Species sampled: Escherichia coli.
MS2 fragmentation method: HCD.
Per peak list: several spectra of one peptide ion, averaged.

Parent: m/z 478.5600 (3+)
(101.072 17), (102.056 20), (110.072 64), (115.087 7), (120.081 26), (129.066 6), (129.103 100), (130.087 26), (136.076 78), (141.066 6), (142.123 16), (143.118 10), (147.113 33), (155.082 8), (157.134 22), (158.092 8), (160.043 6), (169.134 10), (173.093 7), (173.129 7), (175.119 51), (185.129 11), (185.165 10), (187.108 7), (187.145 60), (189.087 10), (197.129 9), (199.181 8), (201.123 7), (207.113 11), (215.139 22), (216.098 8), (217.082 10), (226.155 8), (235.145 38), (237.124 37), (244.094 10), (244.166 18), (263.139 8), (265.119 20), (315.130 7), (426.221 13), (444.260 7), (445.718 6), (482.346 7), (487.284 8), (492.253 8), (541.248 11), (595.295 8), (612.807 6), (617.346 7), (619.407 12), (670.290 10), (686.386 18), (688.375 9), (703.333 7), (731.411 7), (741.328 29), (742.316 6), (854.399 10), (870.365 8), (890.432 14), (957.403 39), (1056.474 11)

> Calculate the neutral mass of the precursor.
The neutral mass is 1432.658 Da, from (m/z − 1.00728) × 3.

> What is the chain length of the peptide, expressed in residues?
12 amino acid residues.

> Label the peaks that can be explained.
175.119 y1 +R, 426.221 y3 +NH, 541.248 y4 +D, 670.290 y5 +E, 741.328 y6 +A, 870.365 y7 +E, 957.403 y8 +S, 1056.474 y9 +V, 215.139 b2 +IT, 158.092 y1-17, 197.129 b2-18, 187.145 a2, 102.056 E immonium, 110.072 H immonium, 136.076 Y immonium

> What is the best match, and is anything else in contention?
  ITYVSEAEDNHR [very strong]

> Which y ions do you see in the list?
y1, y3, y4, y5, y6, y7, y8 and y9.

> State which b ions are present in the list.
b2.

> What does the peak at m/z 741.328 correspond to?
m/z 741.328, ion y6, the last 6 residues (AEDNHR), charge 1+.